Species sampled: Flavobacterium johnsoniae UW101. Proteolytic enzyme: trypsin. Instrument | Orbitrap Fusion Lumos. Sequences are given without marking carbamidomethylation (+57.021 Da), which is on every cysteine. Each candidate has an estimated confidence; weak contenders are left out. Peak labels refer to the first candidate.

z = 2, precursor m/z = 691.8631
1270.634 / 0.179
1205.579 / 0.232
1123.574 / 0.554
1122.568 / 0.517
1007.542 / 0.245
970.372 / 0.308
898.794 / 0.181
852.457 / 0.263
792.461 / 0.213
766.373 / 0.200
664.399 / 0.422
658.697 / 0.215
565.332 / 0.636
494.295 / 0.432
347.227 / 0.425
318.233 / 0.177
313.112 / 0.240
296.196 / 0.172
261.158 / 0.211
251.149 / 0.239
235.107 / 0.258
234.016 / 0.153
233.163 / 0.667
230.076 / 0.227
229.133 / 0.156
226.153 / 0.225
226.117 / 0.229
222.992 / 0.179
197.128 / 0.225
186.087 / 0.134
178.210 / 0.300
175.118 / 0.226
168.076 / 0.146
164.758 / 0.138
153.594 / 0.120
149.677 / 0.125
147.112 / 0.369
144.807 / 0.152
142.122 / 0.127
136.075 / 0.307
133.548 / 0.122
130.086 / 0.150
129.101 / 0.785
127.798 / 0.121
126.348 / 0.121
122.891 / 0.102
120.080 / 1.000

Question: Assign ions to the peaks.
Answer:
* 147.112 = y1 +K
* 347.227 = y3 +SL
* 494.295 = y4 +F
* 565.332 = y5 +A
* 664.399 = y6 +V
* 792.461 = y7 +Q
* 1007.542 = y9 +NT
* 1122.568 = y10 +D
* 261.158 = b2 +IF
* 129.101 = y1-H2O
* 130.086 = y1-NH3
* 233.163 = a2
* 230.076 = int(DN)
* 235.107 = int(FS)
* 120.080 = immonium F
* 1123.574 = y10 M+1

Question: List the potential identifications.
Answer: IFDNTQVAFSLK (very high)

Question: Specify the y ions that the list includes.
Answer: y1, y3, y4, y5, y6, y7, y9 and y10.

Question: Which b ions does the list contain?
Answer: b2.

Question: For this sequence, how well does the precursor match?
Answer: The computed m/z is 691.8694; the error is therefore -9.0 ppm.

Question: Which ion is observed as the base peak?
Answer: m/z 120.080 is identified as immonium F, representing the immonium ion of phenylalanine.